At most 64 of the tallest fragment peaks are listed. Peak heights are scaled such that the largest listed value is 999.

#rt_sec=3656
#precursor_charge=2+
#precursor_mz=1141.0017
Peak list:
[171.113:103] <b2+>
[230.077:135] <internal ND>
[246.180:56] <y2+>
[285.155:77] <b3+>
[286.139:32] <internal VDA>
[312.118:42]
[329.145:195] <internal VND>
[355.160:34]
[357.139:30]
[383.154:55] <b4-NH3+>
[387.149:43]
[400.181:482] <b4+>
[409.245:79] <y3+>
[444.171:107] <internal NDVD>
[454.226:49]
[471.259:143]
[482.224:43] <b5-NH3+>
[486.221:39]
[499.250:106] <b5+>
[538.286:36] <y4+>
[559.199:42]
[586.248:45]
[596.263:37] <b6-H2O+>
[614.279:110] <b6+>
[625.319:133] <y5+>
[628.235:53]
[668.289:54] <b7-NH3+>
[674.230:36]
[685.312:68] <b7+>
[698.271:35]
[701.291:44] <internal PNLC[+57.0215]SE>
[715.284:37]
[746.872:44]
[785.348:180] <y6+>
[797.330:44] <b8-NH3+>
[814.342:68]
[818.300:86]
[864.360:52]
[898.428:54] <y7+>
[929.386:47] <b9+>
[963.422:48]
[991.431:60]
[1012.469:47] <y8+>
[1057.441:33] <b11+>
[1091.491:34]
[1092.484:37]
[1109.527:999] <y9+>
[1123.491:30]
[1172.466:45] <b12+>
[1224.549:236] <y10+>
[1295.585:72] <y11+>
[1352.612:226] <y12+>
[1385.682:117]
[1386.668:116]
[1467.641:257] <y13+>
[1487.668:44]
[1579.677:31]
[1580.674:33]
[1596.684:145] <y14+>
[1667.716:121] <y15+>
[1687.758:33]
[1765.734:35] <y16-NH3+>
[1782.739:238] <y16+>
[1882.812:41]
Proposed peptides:
1. AVNDVDAEDGADPNLC[+57.0215]SEYVK - 99%
Chemical formula: C94H145N25O39S; Mass error: +1.6 ppm; Explained intensity: 76%; Taxon: Homo sapiens; Neutral mass: 2279.989 Da

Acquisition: Sample species: Homo sapiens. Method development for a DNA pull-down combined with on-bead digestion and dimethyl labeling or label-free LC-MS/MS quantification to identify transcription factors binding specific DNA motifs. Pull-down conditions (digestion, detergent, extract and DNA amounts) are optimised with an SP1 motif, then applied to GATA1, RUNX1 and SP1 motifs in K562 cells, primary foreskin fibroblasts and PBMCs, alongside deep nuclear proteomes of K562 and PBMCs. The sample: strain: K562; treatment: none (nuclear proteome); extract: nuclear extract, FASP digest; method: label-free, SAX fractionation; fraction: SAX pH 3. Ions fragmented via HCD.